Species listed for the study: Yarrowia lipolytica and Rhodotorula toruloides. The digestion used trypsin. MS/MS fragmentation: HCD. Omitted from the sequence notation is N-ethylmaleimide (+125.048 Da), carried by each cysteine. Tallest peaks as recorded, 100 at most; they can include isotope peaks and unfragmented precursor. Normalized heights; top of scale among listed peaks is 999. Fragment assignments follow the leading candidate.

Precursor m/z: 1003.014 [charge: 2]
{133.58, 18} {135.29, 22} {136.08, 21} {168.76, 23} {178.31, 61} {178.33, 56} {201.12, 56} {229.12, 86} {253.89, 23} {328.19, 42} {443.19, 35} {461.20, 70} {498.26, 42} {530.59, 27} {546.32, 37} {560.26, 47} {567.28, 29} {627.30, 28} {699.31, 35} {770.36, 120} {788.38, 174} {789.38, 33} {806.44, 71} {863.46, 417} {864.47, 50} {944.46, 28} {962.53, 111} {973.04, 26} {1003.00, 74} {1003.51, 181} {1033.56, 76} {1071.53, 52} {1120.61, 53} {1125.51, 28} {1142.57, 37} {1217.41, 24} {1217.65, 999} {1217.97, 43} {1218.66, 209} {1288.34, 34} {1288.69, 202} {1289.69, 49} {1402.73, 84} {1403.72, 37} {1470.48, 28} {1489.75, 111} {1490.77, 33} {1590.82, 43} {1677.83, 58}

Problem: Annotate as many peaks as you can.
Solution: 136.08 = immonium Y; 201.12 = a2; 229.12 = b2; 328.19 = b3; 498.26 = b5-H2O; 546.32 = y5; 770.36 = b8-H2O; 788.38 = b8; 789.38 = b8 isotope; 806.44 = y7; 863.46 = y8; 864.47 = y8 isotope; 962.53 = y9; 1033.56 = y10; 1120.61 = y11; 1142.57 = b12; 1217.65 = y12; 1218.66 = y12 isotope; 1288.69 = y13; 1289.69 = y13 isotope; 1402.73 = y14; 1403.72 = y14 isotope; 1489.75 = y15; 1590.82 = y16; 1677.83 = y17

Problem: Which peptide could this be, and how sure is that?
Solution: EVVSTSNAPSAVGPYSQAIK
Probability: 0.99
Next best: n/a